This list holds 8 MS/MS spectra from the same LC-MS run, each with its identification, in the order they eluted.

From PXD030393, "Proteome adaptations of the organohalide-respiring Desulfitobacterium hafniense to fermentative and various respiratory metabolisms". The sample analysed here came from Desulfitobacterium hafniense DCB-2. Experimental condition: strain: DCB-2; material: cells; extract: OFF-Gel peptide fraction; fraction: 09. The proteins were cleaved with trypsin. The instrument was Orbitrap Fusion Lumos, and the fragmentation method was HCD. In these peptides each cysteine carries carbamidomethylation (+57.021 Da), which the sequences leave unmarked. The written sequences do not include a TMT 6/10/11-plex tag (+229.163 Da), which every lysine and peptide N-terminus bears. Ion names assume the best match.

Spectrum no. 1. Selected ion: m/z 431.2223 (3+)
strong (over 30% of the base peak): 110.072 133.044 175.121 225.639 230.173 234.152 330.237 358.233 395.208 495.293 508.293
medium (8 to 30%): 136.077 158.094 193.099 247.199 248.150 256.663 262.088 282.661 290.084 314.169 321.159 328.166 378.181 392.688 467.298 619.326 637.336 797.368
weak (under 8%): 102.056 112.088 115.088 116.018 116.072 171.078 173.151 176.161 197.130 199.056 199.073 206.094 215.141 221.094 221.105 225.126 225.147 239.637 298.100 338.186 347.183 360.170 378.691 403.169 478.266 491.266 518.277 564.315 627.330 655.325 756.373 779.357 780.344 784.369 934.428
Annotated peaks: y1 at 175.12; y2 at 338.19; y3 at 395.21; y4 at 508.29; y5 at 637.34; y6 at 797.37; y7 at 934.43; b1 at 358.23; b2 at 495.29; b2++ at 248.15; b3 at 655.33; b3++ at 328.17; b4 at 784.37; b4++ at 392.69; y1-NH3 at 158.09; y2-NH3 at 321.16; y3-NH3 at 378.18; y4-NH3 at 491.27; y5-H2O at 619.33; y6-H2O at 779.36; y6-NH3 at 780.34; b2-NH3 at 478.27; b2-NH3++ at 239.64; a1 at 330.24; a2 at 467.30; a3 at 627.33; a4 at 756.37; int GY-CO at 193.10; int GY at 221.09; int CE-CO at 262.09; int CE at 290.08; int HC at 298.10; int CEI at 403.17; imm E at 102.06; imm H at 110.07; imm R-NH3 at 112.09; imm C(cam) at 133.04; imm Y at 136.08; cleaved tag at 230.17
Candidate peptides:
- QHCEIGYR | very strong, 99%
Taxon: Desulfitobacterium hafniense

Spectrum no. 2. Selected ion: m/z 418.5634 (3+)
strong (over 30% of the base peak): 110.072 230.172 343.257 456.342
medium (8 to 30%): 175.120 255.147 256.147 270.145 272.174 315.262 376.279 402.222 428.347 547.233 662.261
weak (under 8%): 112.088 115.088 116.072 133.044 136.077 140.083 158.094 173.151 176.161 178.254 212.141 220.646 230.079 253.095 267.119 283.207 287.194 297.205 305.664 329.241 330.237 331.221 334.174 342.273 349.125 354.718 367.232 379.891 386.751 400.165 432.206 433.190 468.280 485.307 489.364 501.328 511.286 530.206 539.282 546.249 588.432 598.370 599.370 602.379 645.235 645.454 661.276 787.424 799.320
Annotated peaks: y1 at 175.12; y2 at 272.17; y3 at 432.21; y4 at 546.25; y5 at 661.28; b1 at 343.26; b2 at 456.34; b3++ at 297.21; b4++ at 354.72; y1-NH3 at 158.09; y2-NH3 at 255.15; a1 at 315.26; a2 at 428.35; int DN at 230.08; int HD at 253.10; imm H at 110.07; imm R-NH3 at 112.09; imm C(cam) at 133.04; cleaved tag at 230.17
Candidate peptides:
- LLHDNCPR | very strong, 99%
Taxon: Desulfitobacterium hafniense

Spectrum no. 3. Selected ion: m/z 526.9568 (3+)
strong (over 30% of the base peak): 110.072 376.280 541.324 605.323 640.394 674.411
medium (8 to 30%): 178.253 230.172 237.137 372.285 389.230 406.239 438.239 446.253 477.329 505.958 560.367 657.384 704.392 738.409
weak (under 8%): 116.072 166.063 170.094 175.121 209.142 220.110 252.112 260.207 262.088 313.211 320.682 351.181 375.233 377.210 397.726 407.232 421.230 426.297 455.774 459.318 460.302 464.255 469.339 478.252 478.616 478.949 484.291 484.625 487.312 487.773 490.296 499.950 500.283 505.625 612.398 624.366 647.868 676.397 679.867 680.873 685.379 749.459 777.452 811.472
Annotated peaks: y1 at 376.28; y2 at 477.33; y3 at 624.37; y4 at 738.41; y5++ at 438.24; y6++ at 487.77; b1 at 377.21; b2 at 490.30; b3 at 605.32; b4 at 704.39; b5++ at 421.23; b6++ at 478.25; y2-H2O at 459.32; y2-NH3 at 460.30; y3-CH4SO at 560.37; y4-CH4SO at 674.41; y5-CH4SO at 811.47; y5-CH4SO++ at 406.24; y6-CH4SO++ at 455.77; b2-CH4SO at 426.30; b3-CH4SO at 541.32; b4-CH4SO at 640.39; b5-CH4SO at 777.45; a4 at 676.40; prec-CH4SO+++ at 505.63; int VHN at 351.18; imm H at 110.07; cleaved tag at 230.17
Candidate peptides:
- M[Oxidation]IDVHNM[Oxidation]TK | very strong, 99%
Taxon: Desulfitobacterium hafniense

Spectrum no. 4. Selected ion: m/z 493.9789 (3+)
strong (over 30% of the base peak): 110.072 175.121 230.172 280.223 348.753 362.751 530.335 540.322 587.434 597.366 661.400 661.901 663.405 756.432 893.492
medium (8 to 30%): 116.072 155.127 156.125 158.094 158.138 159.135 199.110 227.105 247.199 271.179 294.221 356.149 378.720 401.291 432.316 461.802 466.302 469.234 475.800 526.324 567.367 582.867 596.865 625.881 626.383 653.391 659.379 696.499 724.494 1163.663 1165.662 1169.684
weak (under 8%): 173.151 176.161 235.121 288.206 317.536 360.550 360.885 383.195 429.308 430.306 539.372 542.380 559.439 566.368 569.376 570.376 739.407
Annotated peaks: y1 at 175.12; y2 at 288.21; y3 at 401.29; y4 at 530.34; y5 at 659.38; y6 at 756.43; y6++ at 378.72; y7 at 893.49; b1 at 587.43; b1++ at 294.22; b2 at 724.49; b2++ at 362.75; b4++ at 475.80; b5++ at 540.32; b6++ at 596.87; y1-NH3 at 158.09; y2-NH3 at 271.18; y6-NH3 at 739.41; a1 at 559.44; a2 at 696.50; int PE-CO at 199.11; int PE at 227.11; int HP at 235.12; int PEE at 356.15; int PEEL at 469.23; imm H at 110.07; cleaved tag at 230.17; b6++ M+1 at 597.37
Candidate peptides:
- KHPEELLR | very strong, 99%
Taxon: Desulfitobacterium hafniense

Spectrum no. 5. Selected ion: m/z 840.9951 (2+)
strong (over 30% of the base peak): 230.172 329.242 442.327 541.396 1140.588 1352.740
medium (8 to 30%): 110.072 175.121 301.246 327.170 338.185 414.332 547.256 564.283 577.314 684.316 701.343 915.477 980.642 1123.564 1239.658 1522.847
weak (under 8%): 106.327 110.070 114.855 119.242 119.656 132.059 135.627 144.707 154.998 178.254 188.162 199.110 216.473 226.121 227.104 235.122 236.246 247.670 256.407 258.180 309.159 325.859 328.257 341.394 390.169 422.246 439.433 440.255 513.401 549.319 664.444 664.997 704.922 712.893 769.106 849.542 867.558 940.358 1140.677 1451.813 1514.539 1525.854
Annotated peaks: y1 at 175.12; y2 at 338.19; y4 at 564.28; y5 at 701.34; y7 at 915.48; y9 at 1140.59; y10 at 1239.66; y11 at 1352.74; b1 at 329.24; b2 at 442.33; b3 at 541.40; b6 at 867.56; b7 at 980.64; y4-NH3 at 547.26; y5-NH3 at 684.32; y9-NH3 at 1123.56; b6-H2O at 849.54; a1 at 301.25; a2 at 414.33; a3 at 513.40; int PE-CO at 199.11; int PQ at 226.12; int PE at 227.10; int HP at 235.12; int PQT-H2O at 309.16; int PQT at 327.17; int PEY at 390.17; int PQTI at 440.26; int PQTIH at 577.31; imm H at 110.07; cleaved tag at 230.17
Candidate peptides:
- VLVPQTIHPEYR | very strong, 99%
Taxon: Desulfitobacterium hafniense

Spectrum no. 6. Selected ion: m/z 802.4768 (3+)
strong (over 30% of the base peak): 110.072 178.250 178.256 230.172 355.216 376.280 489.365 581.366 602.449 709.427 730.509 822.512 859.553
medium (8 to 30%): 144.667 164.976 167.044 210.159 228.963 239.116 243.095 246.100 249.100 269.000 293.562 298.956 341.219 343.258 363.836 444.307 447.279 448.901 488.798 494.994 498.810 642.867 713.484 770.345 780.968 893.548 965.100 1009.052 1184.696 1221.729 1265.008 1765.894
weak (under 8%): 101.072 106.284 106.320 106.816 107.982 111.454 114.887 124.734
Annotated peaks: y1 at 376.28; y2 at 489.37; y3 at 602.45; y4 at 730.51; y5 at 859.55; y6++ at 498.81; y8 at 1184.70; b1 at 343.26; b2 at 444.31; b3 at 581.37; b4 at 709.43; b4++ at 355.22; b5 at 822.51; b6 at 893.55; b6++ at 447.28; b9 at 1221.73; y4-NH3 at 713.48; b7-H2O++ at 488.80; int TH at 239.12; imm Q at 101.07; imm H at 110.07; cleaved tag at 230.17
Candidate peptides:
- LTHQLATLNSTHEQLIK | very strong, 99%
Taxon: Desulfitobacterium hafniense

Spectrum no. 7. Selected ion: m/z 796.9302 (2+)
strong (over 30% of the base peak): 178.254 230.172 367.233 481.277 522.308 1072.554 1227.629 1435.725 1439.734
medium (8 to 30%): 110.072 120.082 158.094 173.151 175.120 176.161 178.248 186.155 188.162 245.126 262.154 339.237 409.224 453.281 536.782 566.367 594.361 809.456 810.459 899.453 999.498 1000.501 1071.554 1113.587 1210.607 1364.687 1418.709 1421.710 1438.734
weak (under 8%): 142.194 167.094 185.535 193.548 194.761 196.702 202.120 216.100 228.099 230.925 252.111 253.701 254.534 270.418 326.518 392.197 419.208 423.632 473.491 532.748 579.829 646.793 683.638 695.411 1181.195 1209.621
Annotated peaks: y1 at 175.12; y2 at 262.15; y3 at 409.22; y4 at 522.31; y8 at 999.50; b1 at 367.23; b2 at 481.28; b3 at 594.36; b4 at 695.41; b5 at 809.46; b7 at 1071.55; y1-NH3 at 158.09; y2-NH3 at 245.13; y3-NH3 at 392.20; a1 at 339.24; a2 at 453.28; a3 at 566.37; imm H at 110.07; imm F at 120.08; cleaved tag at 230.17; b5 M+1 at 810.46
Candidate peptides:
- HNITNFDLFSR | very strong, 99%
Taxon: Desulfitobacterium hafniense

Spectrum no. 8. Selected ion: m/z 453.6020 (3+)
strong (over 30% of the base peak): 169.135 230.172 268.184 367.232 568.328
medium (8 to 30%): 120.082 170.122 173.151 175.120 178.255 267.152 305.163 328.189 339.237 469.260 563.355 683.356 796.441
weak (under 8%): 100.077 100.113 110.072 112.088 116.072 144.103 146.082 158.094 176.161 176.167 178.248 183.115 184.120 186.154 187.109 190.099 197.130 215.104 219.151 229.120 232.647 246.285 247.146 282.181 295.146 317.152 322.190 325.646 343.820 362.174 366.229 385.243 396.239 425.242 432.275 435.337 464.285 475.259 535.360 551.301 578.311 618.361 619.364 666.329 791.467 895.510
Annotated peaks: y1 at 175.12; y2 at 322.19; y3 at 469.26; y4 at 568.33; y5 at 683.36; y6 at 796.44; y7 at 895.51; b1 at 367.23; b1++ at 184.12; b2 at 464.29; b2++ at 232.65; b3 at 563.36; b3++ at 282.18; b5 at 791.47; b5++ at 396.24; y1-NH3 at 158.09; y2-NH3 at 305.16; y4-NH3 at 551.30; y5-NH3 at 666.33; a1 at 339.24; a3 at 535.36; int PV-CO at 169.14; int DV-CO at 187.11; int PV at 197.13; int DV at 215.10; int VF-CO at 219.15; int LD at 229.12; int VF at 247.15; int FF-CO at 267.15; int FF at 295.15; int VLD at 328.19; int DVF at 362.17; int PVLD at 425.24; int LDVF at 475.26; imm H at 110.07; imm R-NH3 at 112.09; imm F at 120.08; cleaved tag at 230.17
Candidate peptides:
- HPVLDVFFR | very strong, 99%
Taxon: Desulfitobacterium hafniense